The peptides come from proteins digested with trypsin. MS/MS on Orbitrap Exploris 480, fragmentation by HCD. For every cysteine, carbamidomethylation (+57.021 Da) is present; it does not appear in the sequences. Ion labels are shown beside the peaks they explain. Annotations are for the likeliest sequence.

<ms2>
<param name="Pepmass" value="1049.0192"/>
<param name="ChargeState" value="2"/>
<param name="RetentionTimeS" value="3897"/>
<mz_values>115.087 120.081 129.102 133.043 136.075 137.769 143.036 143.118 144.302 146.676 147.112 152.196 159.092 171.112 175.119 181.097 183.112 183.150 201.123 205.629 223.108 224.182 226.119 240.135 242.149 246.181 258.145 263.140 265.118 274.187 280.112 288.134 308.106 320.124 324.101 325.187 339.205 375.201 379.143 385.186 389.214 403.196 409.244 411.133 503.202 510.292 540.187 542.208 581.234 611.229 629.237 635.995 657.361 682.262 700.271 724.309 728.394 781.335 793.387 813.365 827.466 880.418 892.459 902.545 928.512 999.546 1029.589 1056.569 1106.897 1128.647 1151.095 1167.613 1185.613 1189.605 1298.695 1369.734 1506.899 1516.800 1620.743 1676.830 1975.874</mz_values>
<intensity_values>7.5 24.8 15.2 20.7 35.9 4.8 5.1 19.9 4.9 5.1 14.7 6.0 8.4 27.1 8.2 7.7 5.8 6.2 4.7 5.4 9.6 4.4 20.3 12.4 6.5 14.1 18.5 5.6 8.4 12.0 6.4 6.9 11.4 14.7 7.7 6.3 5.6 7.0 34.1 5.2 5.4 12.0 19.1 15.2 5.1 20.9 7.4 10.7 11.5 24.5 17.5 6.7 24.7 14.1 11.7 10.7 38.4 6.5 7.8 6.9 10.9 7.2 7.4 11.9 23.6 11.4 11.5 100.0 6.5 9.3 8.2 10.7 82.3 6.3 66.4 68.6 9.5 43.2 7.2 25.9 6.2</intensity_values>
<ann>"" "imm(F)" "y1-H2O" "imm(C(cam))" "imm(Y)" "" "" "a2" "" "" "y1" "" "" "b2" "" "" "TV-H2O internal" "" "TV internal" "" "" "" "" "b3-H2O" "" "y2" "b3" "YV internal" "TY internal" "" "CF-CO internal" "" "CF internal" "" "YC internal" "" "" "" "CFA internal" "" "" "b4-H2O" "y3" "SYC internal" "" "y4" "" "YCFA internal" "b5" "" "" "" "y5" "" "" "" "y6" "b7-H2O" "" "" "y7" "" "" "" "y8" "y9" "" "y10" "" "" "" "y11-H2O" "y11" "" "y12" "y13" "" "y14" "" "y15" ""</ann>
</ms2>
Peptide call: AVSYCFALEGATVAFTYVK
How sure: near certain
Other contenders: none found
Mods: only the fixed ones | Calculated mass: 2096.0289 Da | Precursor error: -2.4 ppm | Share of listed intensity explained: 70% | Precursor neutral mass: 2096.024 Da | Residues the ladder does not order: A1-V2